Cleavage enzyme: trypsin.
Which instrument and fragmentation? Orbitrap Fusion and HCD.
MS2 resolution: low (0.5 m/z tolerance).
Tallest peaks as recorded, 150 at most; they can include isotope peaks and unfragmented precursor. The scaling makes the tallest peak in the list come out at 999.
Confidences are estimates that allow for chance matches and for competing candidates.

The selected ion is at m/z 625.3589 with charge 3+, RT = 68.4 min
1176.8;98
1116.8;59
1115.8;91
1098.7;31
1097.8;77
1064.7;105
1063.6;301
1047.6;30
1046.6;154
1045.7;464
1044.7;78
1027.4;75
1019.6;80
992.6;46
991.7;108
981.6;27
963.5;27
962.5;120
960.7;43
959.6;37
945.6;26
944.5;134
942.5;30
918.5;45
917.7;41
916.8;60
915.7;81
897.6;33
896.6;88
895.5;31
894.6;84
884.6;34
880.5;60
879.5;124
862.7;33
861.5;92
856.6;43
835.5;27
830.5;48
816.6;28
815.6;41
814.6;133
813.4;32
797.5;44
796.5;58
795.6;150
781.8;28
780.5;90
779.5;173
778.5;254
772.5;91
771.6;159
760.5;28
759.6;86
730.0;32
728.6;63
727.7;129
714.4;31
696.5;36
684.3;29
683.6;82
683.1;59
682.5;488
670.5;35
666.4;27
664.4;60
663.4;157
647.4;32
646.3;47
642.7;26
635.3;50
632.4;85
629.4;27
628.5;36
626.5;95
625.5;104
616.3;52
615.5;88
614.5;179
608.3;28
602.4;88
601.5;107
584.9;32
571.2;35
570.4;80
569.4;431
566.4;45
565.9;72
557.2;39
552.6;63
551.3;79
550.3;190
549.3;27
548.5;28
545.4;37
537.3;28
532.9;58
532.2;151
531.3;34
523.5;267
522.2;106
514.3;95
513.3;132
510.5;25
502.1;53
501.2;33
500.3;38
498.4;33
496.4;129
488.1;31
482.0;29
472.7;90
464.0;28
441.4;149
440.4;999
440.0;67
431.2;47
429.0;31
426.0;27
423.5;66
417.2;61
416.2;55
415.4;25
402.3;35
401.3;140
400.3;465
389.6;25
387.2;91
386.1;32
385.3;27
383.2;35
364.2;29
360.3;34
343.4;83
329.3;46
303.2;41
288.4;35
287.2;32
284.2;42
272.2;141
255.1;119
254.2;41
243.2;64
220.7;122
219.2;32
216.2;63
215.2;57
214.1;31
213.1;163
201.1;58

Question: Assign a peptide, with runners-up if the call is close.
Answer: VIFATNIAETSLTIPGVK
Posterior probability: 0.99

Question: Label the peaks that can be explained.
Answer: 400.3 y4, 614.5 y6, 213.1 b2, 532.2 b5, 401.3 y4 isotope, 814.6 y8, 513.3 y5, 496.4 y5-NH3, 727.7 y7, 1115.8 y11, 615.5 y6 isotope, 759.6 b7, 915.7 y9, 1044.7 y10, 728.6 y7 isotope, 916.8 y9 isotope, 1116.8 y11 isotope, 830.5 b8, 646.3 b6, 303.2 y3, 815.6 y8 isotope, 959.6 b9, 360.3 b3, 760.5 b7 isotope

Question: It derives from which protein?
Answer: ATP-dependent RNA helicase DEAH11, chloroplastic (At4g01020, P0CE10), residues 573 to 590 (not unique: other genes encoding it, 7).

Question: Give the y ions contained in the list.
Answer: y3, y4, y5, y6, y7, y8, y9, y10 and y11.

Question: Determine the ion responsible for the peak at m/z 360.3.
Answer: It is b3 at m/z 360.3: the first 3 residues (VIF), charge 1+.

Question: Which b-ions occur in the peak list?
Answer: b2, b3, b5, b6, b7, b8 and b9.